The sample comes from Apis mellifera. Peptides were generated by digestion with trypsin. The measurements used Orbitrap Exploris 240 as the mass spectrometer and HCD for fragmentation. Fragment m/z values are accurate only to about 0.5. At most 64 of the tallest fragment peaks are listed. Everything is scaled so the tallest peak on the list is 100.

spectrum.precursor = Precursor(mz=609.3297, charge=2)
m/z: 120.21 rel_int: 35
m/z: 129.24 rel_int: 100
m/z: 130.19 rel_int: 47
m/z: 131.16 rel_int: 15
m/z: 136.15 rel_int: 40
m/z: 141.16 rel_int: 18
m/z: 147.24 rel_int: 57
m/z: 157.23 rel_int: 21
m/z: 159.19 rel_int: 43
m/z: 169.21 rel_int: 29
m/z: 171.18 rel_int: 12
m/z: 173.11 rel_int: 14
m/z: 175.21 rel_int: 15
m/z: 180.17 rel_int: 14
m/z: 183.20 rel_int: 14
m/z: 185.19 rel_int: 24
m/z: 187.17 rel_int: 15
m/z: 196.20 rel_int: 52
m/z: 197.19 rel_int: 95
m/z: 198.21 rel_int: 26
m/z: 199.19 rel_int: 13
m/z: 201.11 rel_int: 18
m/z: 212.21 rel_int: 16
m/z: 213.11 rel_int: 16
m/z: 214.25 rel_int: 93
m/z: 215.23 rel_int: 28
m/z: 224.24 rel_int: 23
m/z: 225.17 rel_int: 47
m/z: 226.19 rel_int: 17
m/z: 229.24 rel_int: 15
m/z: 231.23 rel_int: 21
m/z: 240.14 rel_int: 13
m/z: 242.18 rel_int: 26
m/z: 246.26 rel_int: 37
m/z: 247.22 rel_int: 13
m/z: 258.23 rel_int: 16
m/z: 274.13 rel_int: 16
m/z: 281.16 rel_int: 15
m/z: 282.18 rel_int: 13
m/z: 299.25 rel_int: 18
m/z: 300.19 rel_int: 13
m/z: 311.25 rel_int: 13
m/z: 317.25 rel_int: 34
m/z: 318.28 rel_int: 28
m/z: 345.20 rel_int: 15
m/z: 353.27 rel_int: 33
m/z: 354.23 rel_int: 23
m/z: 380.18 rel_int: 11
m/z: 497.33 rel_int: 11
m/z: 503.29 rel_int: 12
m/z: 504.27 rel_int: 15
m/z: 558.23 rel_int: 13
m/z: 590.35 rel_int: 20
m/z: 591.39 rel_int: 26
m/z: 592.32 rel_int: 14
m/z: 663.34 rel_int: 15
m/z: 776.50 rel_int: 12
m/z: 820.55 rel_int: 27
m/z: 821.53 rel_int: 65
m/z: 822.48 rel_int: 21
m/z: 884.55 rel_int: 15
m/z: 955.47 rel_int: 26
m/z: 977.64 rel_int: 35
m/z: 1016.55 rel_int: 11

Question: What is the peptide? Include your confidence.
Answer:
  QLGVTESWAVK, 99%

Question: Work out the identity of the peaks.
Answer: {"129.24": "y1-H2O+", "214.25": "a2+", "147.24": "y1+", "225.17": "b2-NH3+", "159.19": "imm W", "246.26": "y2+", "317.25": "y3+", "820.55": "y7+", "955.47": "b9-NH3+", "242.18": "b2+", "224.24": "b2-H2O+", "590.35": "y5+", "299.25": "b3+", "281.16": "b3-H2O+", "229.24": "y2-NH3+", "884.55": "b8-NH3+", "503.29": "y4+"}